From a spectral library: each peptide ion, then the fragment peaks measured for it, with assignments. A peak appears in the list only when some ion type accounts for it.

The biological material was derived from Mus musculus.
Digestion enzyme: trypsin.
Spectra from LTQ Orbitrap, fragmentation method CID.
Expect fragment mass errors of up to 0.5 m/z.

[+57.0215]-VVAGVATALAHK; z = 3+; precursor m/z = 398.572
<peaks>
228.20 / 14% a2,
256.19 / 7% b2,
327.26 / 4% b3,
434.51 / 11% y9++,
460.97 / 9% y10-H2O++,
468.42 / 3% y4,
470.00 / 100% y10++,
483.37 / 2% b5,
519.53 / 25% y11++
</peaks>
Conf.: fairly high, 85%

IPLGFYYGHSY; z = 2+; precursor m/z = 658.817
<peaks>
211.20 / 4% b2,
381.50 / 3% b4,
463.29 / 4% y4,
524.90 / 15% b9++,
528.43 / 7% b5,
568.33 / 26% b10++,
593.55 / 11% y10-H2O++,
602.39 / 70% y10++,
626.35 / 15% y5,
649.90 / 100% prec-H2O++,
789.49 / 12% y6,
790.40 / 4% y6 isotope,
854.67 / 3% b7,
936.61 / 7% y7,
993.60 / 15% y8,
1048.63 / 11% b9,
1049.68 / 3% b9 isotope,
1106.64 / 19% y9,
1203.59 / 4% y10
</peaks>
Conf.: high, 99%

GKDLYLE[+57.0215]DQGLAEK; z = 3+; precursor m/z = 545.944
<peaks>
346.03 / 15% b6++,
347.35 / 25% y3,
414.35 / 20% b4,
439.01 / 64% b7++,
473.98 / 47% y8++,
496.32 / 27% b8++,
517.39 / 44% y5,
518.40 / 19% y5 isotope,
527.38 / 38% y13+++,
530.49 / 100% y9++,
560.46 / 13% b9++ or b5-NH3,
577.42 / 29% b5,
578.43 / 15% b5 isotope,
612.05 / 28% y10++,
645.62 / 37% b11++,
690.46 / 34% b6,
745.73 / 33% b13++,
760.51 / 62% y7,
761.60 / 23% y7 isotope,
946.61 / 12% y8
</peaks>
Conf.: fairly high, 85%
Runners-up: GKDLYLED[+57.0215]QGLAEK (very low, 5%)